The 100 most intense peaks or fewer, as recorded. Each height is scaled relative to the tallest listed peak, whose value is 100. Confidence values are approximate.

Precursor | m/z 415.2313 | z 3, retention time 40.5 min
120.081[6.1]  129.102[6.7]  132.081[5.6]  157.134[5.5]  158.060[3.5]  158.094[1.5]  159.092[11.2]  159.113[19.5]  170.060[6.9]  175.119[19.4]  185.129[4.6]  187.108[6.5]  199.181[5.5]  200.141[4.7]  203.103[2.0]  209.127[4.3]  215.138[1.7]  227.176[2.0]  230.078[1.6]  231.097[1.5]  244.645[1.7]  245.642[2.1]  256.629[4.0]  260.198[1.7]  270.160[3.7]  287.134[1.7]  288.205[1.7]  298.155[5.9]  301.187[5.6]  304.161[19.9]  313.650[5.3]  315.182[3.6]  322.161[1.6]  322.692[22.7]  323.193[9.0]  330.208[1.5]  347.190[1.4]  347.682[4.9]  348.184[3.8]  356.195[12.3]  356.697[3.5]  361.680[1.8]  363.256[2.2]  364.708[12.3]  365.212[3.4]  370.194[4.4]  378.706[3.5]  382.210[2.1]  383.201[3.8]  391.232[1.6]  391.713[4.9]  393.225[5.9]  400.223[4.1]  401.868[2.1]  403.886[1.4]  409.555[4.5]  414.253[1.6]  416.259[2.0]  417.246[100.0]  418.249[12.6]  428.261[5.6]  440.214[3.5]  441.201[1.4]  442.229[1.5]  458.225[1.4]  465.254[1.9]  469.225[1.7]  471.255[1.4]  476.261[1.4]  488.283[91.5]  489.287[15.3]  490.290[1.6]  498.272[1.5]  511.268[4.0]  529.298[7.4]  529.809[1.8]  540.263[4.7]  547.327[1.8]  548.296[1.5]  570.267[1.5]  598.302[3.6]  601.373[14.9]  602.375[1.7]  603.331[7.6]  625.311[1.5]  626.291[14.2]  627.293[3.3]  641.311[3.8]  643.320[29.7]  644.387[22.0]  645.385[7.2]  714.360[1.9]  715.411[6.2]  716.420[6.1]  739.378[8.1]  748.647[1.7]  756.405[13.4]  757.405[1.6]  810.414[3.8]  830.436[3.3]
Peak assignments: y1 +R at 175.12 | y2 +E at 304.16 | y3 +L at 417.25 | y3(2+) at 209.13 | y4 +A at 488.28 | y4(2+) at 244.65 | y5 +L at 601.37 | y5(2+) at 301.19 | y6 +N at 715.41 | y7 +N[Deamidated] at 830.44 | y8(2+) +V at 465.25 | b2 +WK at 315.18 | b2(2+) at 158.09 | b5 +VN[Deamidated]N at 643.32 | b5(2+) at 322.16 | b6 +L at 756.41 | b6(2+) at 378.71 | y2-NH3 at 287.13 | y3-NH3 at 400.22 | y4-NH3 at 471.26 | b2-NH3 at 298.16 | b4-H2O at 511.27 | b4-NH3(2+) at 256.63 | b5-H2O at 625.31 | b5-NH3 at 626.29 | b5-NH3(2+) at 313.65 | b6-NH3 at 739.38 | b6-NH3(2+) at 370.19 | b7-NH3 at 810.41 | precursor-NH3(3+) at 409.56 | int. LA-CO at 157.13 | int. LA at 185.13 | int. N[Deamidated]N at 230.08 | int. VN[Deamidated]NL at 442.23 | imm(W) at 159.09 | y3 M+1 at 418.25 | y4 M+1 at 489.29 | y4 M+2 at 490.29 | y5 M+1 at 602.38 | b5-NH3 M+1 at 627.29 | b6 M+1 at 757.41
Plausible peptides:
1. WKVN[Deamidated]NLALER (80%)
2. WKVNN[Deamidated]LALER (15%)
Localization is not certain.
Protein: BMP/retinoic acid-inducible neural-specific protein 2 (BRINP2, Q9C0B6)
Species: Homo sapiens
Neutral mass: 1242.672 Da

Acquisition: The sample derives from Homo sapiens. Cleaved with trypsin. Fragmented using HCD.